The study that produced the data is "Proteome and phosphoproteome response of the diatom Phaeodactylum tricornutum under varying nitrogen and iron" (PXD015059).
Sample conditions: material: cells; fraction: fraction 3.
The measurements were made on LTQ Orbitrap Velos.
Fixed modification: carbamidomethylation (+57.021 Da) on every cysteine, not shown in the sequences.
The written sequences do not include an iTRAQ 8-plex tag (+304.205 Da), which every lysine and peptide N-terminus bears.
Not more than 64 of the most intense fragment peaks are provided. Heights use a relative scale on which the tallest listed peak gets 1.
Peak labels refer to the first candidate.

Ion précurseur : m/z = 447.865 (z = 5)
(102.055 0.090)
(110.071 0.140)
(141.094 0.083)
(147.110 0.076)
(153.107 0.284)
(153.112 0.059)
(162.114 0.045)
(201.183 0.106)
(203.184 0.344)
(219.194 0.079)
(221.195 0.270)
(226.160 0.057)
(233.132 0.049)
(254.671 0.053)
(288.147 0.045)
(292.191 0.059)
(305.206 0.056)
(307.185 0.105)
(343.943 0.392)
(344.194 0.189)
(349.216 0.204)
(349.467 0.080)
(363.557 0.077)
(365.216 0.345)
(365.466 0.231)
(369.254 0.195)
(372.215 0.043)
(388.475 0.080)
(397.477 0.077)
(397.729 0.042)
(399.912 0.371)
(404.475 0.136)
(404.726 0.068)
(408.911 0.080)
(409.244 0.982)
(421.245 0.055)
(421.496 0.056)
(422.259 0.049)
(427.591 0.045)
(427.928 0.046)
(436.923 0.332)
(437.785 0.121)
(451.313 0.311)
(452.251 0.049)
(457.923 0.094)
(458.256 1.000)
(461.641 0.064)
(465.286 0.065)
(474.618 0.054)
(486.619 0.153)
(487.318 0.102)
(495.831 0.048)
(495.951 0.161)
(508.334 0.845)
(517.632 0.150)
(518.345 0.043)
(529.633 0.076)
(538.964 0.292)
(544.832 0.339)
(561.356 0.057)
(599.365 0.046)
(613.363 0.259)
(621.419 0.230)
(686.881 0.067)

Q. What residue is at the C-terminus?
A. Lysine [K].

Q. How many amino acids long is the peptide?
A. 11 residues in total.

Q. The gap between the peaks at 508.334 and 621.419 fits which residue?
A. Between the peaks lies a gap of 113.085, matching leucine or isoleucine (L/I), for which the residue mass is 113.084.

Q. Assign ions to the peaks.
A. y1 +K 451.313, y1^2 226.160, y2 +G 508.334, y2^2 254.671, y3 +L 621.419, b1^2 +K 369.254, b2^2 +H 437.785, b2^3 292.191, b3^2 +V 487.318, b4^2 +D 544.832, b4^3 363.557, b5^2 +H 613.363, b5^3 409.244, b6^2 +M(+15.99) 686.881, b6^3 458.256, b7^3 +I 495.951, b8^3 +E 538.964, imm. E 102.055, imm. H 110.071, whole tag 305.206

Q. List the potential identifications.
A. KHVDHM(+15.99)IELGK
Assignment confidence: 0.99

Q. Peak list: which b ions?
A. b1, b2, b3, b4, b5, b6, b7 and b8.

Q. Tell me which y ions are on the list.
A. y1, y2 and y3.

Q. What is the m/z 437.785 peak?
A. The ion b2^2 accounts for m/z 437.785: the first 2 residues (KH), charge 2+.